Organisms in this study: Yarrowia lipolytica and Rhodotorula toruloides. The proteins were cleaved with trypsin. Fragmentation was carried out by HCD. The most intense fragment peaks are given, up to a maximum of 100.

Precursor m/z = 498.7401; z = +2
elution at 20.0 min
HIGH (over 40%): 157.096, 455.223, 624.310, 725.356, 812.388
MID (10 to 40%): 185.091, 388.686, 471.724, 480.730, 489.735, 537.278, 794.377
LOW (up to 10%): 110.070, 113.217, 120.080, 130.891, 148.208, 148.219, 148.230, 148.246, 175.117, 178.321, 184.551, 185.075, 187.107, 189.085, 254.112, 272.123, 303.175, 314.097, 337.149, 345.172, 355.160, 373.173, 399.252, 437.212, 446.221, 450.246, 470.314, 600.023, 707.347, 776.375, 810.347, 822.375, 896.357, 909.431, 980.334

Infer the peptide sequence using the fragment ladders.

Precursor m/z = 498.7401, charge = 2+, neutral mass = 995.466 Da.

y series, read from the C-terminus, starting from water plus a proton (19.018):
y1 175.117: +156.099 = R
y2 303.175: +128.058 = Q
y3 450.246: +147.071 = F
y4 537.278: +87.032 = S
y5 624.310: +87.032 = S
y6 725.356: +101.046 = T
y7 812.388: +87.032 = S
y8 909.431: +97.043 = P
Whole peptide (MH+) minus the last y ion: 87.04 = S

In the b series, reading runs from the N-terminus and begins at a proton (1.007):
b2 185.091: +184.084 = perhaps P + S (order unknown)
b3 272.123: +87.032 = S
b4 373.173: +101.050 = T
b ion 822.375: +449.202 = a gap of unknown composition
(MH+ - H2O) less the final b ion: 156.09 = R

The peptide SPSTSSFQR is the match, with a theoretical mass of 995.467 Da.

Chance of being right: 99%
Fragment ions: 120.080 [imm F], 157.096 [a2], 175.117 [y1], 185.091 [b2], 189.085 [internal ST], 254.112 [b3-H2O], 272.123 [b3], 303.175 [y2], 355.160 [b4-H2O], 373.173 [b4], 446.221 [y8-H2O++], 450.246 [y3], 455.223 [y8++], 489.735 [prec-H2O++], 537.278 [y4], 624.310 [y5], 707.347 [y6-H2O], 725.356 [y6], 794.377 [y7-H2O], 812.388 [y7], 822.375 [b8], 909.431 [y8]